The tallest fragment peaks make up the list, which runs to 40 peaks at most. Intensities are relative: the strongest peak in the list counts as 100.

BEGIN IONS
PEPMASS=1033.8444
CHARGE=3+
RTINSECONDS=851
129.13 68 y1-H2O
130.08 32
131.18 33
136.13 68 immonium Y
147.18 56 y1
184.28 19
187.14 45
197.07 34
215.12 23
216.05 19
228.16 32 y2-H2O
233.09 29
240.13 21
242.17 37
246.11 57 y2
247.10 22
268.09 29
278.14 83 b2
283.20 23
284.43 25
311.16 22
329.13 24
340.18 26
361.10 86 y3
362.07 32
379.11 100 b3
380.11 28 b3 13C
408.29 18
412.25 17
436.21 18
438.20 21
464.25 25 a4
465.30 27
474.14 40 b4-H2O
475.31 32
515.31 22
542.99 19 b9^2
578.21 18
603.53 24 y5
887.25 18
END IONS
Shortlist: {"YNTILQMYGEKAEEAEELRLDLEDVK": "60%"}
Neutral mass: 3098.511 Da

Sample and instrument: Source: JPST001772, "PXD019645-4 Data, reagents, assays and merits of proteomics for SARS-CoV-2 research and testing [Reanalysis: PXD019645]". Digestion enzyme: trypsin. Measured on Orbitrap Fusion Lumos. Fragments were measured at unit resolution, so match them within 0.5 m/z.